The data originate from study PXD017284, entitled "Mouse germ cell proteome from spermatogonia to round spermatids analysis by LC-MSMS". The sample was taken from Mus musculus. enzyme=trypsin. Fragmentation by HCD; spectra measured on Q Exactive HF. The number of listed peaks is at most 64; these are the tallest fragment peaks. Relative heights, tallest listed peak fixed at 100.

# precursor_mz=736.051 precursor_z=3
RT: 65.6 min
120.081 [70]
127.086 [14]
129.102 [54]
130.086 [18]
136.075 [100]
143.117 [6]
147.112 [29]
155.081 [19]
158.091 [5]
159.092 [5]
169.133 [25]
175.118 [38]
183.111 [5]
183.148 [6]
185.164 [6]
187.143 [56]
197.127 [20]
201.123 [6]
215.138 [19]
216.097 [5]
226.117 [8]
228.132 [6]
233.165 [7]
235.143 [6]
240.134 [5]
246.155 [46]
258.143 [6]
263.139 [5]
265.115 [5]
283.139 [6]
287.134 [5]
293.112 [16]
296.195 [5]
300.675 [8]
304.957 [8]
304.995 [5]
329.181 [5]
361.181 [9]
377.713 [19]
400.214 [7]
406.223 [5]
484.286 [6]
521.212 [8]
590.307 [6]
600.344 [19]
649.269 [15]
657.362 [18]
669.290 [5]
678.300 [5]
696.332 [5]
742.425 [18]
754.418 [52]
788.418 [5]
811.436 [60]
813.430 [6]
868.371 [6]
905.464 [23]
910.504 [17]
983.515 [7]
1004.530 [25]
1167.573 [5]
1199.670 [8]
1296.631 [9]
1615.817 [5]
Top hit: KAGSLADVYVYEVGPGPGGITR
Reliability: good
Modifications: none
Matched intensity: 65%
Cleavages seen: 9 of 21
Protein match: Dimethyladenosine transferase 1, mitochondrial (Tfb1m, Q8JZM0)
Protein positions: 50-71
Taxon: Mus musculus
Observed mass: 2205.131 Da
Order not shown by the fragments: K1-Y9, P17-T21
Explained peaks:
120.081 [70] "b3-H2O²⁺"
127.086 [14] "GP-CO internal"
129.102 [54] "n/a"
130.086 [18] "n/a"
136.075 [100] "imm. Y"
143.117 [6] "n/a"
147.112 [29] "n/a"
155.081 [19] "GP internal"
158.091 [5] "y1-NH3"
159.092 [5] "n/a"
169.133 [25] "n/a"
175.118 [38] "y1"
183.111 [5] "b2-NH3"
183.148 [6] "n/a"
185.164 [6] "n/a"
187.143 [56] "IT-CO internal"
197.127 [20] "IT-H2O internal"
201.123 [6] "SL internal"
215.138 [19] "IT internal"
216.097 [5] "AGS internal"
226.117 [8] "n/a"
228.132 [6] "GGI internal"
233.165 [7] "n/a"
235.143 [6] "VY-CO internal"
240.134 [5] "b3-NH3"
246.155 [46] "n/a"
258.143 [6] "GSL internal"
263.139 [5] "VY internal"
265.115 [5] "YE-CO internal"
283.139 [6] "n/a"
287.134 [5] "n/a"
293.112 [16] "YE internal"
296.195 [5] "n/a"
300.675 [8] "y6²⁺"
304.957 [8] "n/a"
304.995 [5] "n/a"
329.181 [5] "y7²⁺"
361.181 [9] "n/a"
377.713 [19] "y8²⁺"
400.214 [7] "n/a"
406.223 [5] "y9²⁺"
484.286 [6] "n/a"
521.212 [8] "n/a"
590.307 [6] "n/a"
600.344 [19] "y6"
649.269 [15] "n/a"
657.362 [18] "y7"
669.290 [5] "n/a"
678.300 [5] "n/a"
696.332 [5] "n/a"
742.425 [18] "n/a"
754.418 [52] "y8"
788.418 [5] "n/a"
811.436 [60] "y9"
813.430 [6] "n/a"
868.371 [6] "n/a"
905.464 [23] "b9"
910.504 [17] "y10"
983.515 [7] "n/a"
1004.530 [25] "b10"
1167.573 [5] "b11"
1199.670 [8] "n/a"
1296.631 [9] "b12"
1615.817 [5] "n/a"